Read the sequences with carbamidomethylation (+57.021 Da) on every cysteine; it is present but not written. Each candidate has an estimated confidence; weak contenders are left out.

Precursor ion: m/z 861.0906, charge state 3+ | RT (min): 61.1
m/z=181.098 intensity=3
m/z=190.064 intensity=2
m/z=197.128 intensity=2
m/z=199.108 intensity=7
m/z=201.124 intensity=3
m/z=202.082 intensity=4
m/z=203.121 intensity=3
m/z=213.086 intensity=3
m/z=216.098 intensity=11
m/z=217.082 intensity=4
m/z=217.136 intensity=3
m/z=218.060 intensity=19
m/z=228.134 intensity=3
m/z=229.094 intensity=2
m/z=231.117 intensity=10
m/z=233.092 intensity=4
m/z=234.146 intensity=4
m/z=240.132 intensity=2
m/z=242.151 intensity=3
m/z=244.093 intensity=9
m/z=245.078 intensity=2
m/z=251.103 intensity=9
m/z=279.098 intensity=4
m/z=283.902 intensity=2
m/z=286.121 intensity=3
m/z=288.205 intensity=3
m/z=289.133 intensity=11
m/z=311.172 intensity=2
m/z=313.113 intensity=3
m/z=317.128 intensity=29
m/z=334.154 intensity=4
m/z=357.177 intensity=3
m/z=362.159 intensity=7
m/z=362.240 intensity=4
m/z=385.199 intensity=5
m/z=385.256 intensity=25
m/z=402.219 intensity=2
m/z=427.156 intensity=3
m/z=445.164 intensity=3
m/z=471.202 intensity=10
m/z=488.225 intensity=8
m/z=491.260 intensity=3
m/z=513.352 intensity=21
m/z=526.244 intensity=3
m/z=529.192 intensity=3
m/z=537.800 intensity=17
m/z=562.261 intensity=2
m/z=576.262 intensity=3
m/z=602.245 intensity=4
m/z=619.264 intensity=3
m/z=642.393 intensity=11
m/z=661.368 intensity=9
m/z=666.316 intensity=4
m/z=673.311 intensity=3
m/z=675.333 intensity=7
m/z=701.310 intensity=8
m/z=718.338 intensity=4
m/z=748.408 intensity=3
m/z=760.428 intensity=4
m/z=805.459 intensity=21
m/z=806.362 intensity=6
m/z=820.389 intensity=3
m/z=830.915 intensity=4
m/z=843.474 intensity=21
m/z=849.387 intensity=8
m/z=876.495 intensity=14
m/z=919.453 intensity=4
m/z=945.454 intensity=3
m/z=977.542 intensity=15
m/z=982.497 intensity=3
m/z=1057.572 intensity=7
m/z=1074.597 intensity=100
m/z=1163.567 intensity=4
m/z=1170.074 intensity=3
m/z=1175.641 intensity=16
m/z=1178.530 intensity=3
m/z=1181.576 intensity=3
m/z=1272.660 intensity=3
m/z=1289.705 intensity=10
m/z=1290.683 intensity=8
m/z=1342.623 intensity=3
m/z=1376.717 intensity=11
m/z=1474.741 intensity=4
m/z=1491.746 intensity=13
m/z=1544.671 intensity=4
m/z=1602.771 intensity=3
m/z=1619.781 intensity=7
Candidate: CGVK(+43.01)MVMIQDSNTPTAYEKPLR
Confidence: high, 90%
Other possibilities: n/a
Modifications: carbamylation on K4 | Chemical formula: C109H181N31O35S3 | Intensity explained: 68% | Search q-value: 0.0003
Annotation: 288.205: y2 | 385.256: y3 | 513.352: y4 | 642.393: y5 | 805.459: y6 | 876.495: y7 | 977.542: y8 | 1074.597: y9 | 537.800: y9 2+ | 1175.641: y10 | 1376.717: y12 | 1491.746: y13 | 218.060: b2 | 317.128: b3 | 488.225: b4 | 619.264: b5 | 718.338: b6 | 849.387: b7 | 1057.572: y9-NH3 | 1272.660: y11-NH3 | 1602.771: y14-NH3 | 471.202: b4-NH3 | 602.245: b5-NH3 | 701.310: b6-NH3 | 190.064: a2 | 289.133: a3 | 181.098: int(TP-H2O) | 199.108: int(TP) | 202.082: int(SN) | 203.121: int(MV-CO) | 216.098: int(NT) | 231.117: int(MV) | 242.151: int(IQ) | 244.093: int(QD) | 357.177: int(IQD) | 362.159: int(MVM) | 402.219: int(VK(+43.01)M)

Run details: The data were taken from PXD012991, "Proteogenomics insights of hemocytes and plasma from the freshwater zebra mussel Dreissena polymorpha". The sample analysed here came from Dreissena polymorpha. Protein digestion was performed with trypsin. Instrument | Q Exactive.